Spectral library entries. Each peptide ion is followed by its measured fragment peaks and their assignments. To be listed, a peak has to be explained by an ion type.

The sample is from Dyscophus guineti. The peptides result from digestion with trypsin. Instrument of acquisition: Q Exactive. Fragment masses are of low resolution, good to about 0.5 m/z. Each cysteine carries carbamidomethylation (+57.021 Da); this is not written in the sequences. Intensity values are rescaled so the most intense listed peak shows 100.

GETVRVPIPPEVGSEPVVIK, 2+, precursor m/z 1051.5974
458.16: 13 = y4
555.35: 46 = y5
556.51: 12 = y5 isotope
666.48: 58 = b13++ or y6-H2O
824.48: 25 = a8
852.42: 100 = b8
853.34: 14 = b8 isotope
872.56: 15 = b17++
908.02: 38 = y17++
927.57: 13 = y9
978.52: 41 = b19++
1250.66: 37 = y12
1418.81: 15 = b14
1530.71: 19 = b15-NH3
1547.64: 36 = b15
1559.97: 28 = y15
1560.83: 14 = y15 isotope
1744.06: 31 = b17
Reliability: high, 99%